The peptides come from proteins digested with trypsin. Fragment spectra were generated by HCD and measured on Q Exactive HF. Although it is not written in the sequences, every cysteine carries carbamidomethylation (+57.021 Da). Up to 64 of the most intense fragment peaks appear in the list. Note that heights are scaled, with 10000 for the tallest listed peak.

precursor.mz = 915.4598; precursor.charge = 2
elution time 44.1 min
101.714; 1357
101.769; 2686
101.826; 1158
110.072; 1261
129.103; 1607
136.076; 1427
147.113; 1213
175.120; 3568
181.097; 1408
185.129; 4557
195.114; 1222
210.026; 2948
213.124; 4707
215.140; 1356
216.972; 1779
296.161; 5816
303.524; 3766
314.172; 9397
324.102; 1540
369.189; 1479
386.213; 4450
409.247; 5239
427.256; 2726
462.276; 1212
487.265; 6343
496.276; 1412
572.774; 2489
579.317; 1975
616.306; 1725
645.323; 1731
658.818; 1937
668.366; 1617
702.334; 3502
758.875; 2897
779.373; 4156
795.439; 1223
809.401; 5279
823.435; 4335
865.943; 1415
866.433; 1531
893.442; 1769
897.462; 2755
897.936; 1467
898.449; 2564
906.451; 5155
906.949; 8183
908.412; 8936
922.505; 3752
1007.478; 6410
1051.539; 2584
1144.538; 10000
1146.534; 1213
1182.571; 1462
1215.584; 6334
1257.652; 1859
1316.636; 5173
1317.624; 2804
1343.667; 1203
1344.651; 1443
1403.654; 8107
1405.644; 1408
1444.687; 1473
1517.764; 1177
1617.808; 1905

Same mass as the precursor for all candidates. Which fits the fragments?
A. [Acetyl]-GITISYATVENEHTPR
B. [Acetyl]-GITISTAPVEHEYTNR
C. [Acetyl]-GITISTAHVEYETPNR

The answer is [Acetyl]-GITISTAHVEYETPNR, option C.

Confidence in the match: 0.85
Fragment assignments:
| m/z | ion |
|---|---|
| 1144.538 | y9 |
| 314.172 | b3 |
| 908.412 | y7 |
| 906.949 | prec-NH3++ |
| 1403.654 | y12 |
| 1007.478 | y8 |
| 487.265 | y4 |
| 1215.584 | y10 |
| 296.161 | b3-H2O |
| 809.401 | y14++ |
| 409.247 | b4-H2O |
| 1316.636 | y11 |
| 906.451 | prec-H2O++ |
| 213.124 | b2 |
| 185.129 | a2 |
| 386.213 | y3 |
| 823.435 | b8 |
| 779.373 | y6 |
| 922.505 | b9 |
| 175.120 | y1 |
| 702.334 | y12++ |
| 758.875 | y13++ |
| 427.256 | b4 |
| 1051.539 | b10 |
| 572.774 | y9++ |
| 658.818 | y11++ |
| 1617.808 | y14 |
| 616.306 | y5 |
| 668.366 | b7-H2O |
| 369.189 | y3-NH3 |
| 1444.687 | b13 |
| 136.076 | Imm-Y |
| 865.943 | y15++ |
| 496.276 | b5-H2O |
| 215.140 | internal IT |
| 110.072 | Imm-H |
| 795.439 | a8 |
| 195.114 | b2-H2O |
| 1343.667 | b12 |